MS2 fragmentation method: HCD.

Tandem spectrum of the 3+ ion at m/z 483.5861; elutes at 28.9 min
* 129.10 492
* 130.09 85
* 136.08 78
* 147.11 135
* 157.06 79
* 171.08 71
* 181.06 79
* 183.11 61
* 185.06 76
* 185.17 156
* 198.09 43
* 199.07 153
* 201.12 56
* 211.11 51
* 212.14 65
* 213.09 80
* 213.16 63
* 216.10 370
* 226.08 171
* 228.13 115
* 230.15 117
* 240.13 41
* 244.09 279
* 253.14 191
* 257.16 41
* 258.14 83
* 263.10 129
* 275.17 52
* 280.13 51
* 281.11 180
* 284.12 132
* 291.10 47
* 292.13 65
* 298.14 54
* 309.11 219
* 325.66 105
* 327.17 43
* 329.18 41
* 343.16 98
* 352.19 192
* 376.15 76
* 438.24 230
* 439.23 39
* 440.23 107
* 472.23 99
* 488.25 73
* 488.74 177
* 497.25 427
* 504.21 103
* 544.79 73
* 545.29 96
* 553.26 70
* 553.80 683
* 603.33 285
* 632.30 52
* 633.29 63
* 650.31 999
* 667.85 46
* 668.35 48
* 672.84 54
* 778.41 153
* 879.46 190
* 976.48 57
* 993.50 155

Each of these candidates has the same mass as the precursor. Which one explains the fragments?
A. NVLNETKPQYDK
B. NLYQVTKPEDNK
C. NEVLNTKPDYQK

C = NEVLNTKPDYQK.

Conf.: 99%
Fragment assignments:
  129.10 y1-H2O
  130.09 y1-NH3
  136.08 imm. Y
  147.11 y1
  185.17 internal VL-CO
  211.11 y3-NH3++
  212.14 internal TK-H2O
  213.09 internal PD
  213.16 internal VL
  216.10 a2
  226.08 b2-H2O
  228.13 internal LN
  230.15 internal TK
  244.09 b2
  257.16 y2-H2O
  258.14 y2-NH3
  275.17 y2
  292.13 internal YQ
  325.66 y5++
  329.18 internal LNT
  343.16 b3
  376.15 internal PDY
  438.24 y3
  440.23 y7++
  488.25 y8-H2O++
  488.74 y8-NH3++
  497.25 y8++
  504.21 internal PDYQ
  544.79 y9-H2O++
  545.29 y9-NH3++
  553.26 y4
  553.80 y9++
  603.33 y10++
  632.30 y5-H2O
  633.29 y5-NH3
  650.31 y5
  667.85 y11++
  668.35 y11++ isotope
  778.41 y6
  879.46 y7
  976.48 y8-NH3
  993.50 y8